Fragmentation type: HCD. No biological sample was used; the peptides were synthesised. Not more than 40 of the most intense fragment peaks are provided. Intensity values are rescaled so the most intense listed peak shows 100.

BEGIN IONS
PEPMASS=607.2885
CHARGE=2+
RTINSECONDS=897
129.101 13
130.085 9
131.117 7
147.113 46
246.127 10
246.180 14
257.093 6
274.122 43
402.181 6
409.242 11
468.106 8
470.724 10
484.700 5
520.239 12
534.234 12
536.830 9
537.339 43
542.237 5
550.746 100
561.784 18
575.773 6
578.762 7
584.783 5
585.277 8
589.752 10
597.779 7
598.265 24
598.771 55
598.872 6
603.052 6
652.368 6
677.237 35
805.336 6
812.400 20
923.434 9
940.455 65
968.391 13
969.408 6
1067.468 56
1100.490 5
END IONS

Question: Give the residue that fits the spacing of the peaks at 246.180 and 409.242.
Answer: The two peaks differ by 163.062; this matches tyrosine (Y), residue mass 163.063.

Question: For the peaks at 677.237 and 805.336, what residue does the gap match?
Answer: gap=128.099; residue=lysine (K); residue mass=128.095

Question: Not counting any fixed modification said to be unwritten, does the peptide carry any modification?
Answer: Modified: yes (carbamidomethylation on C2 and carbamidomethylation on C4).

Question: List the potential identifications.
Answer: IC[+57.0215]QC[+57.0215]DKYVK 99%

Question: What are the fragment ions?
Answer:
| m/z | ion |
|---|---|
| 147.11 | y1 |
| 246.18 | y2 |
| 409.24 | y3 |
| 537.34 | y4 |
| 652.37 | y5 |
| 812.40 | y6 |
| 940.46 | y7 |
| 470.72 | y7^2 |
| 1100.49 | y8 |
| 550.75 | y8^2 |
| 274.12 | b2 |
| 402.18 | b3 |
| 677.24 | b5 |
| 805.34 | b6 |
| 968.39 | b7 |
| 484.70 | b7^2 |
| 1067.47 | b8 |
| 534.23 | b8^2 |
| 129.10 | y1-18 |
| 130.09 | y1-17 |
| 923.43 | y7-17 |
| 542.24 | y8-17^2 |
| 246.13 | a2 |
| 598.77 | precursor-17^2 |

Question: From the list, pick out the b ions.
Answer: b2, b3, b5, b6, b7 and b8.

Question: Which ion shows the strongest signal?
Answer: Peak m/z 550.746 -> y8^2: the last 8 residues (CQCDKYVK), charge 2+.